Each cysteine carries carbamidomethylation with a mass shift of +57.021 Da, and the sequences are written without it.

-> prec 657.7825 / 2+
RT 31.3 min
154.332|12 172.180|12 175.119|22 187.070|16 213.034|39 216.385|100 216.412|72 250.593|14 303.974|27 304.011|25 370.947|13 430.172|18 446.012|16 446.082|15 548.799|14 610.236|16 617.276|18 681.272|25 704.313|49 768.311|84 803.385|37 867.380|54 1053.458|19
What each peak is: 175.119 y1 +R; 610.236 y4 +CQM[+15.9949]; 681.272 y5 +A; 768.311 y6 +S; 867.380 y7 +V; 1053.458 y9 +GE; 704.313 y6-CH4SO; 803.385 y7-CH4SO; 430.172 b5-H2O
Interpretation: GGFGEVSACQM[+15.9949]R
Reliability: 0.99
Modified residues: oxidation on M11
Molecular formula: C52H83N17O19S2
Monoisotopic mass: 1313.5493 Da
Bond coverage: 6 of 11
Source protein: G protein-coupled receptor kinase (grk1a, Q1XHM0)
Residues: 200-211
Protein's organism: Danio rerio
Observed mass: 1313.550 Da

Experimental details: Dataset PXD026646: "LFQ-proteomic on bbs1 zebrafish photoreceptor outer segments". The sample was taken from Danio rerio. The sample: material: photoreceptor outer segments (retina); genotype: wild type sibling; time: adult, 5 months; extract: sucrose gradient enriched outer segments. Digested with trypsin. Instrument: Q Exactive HF (fragmentation by HCD).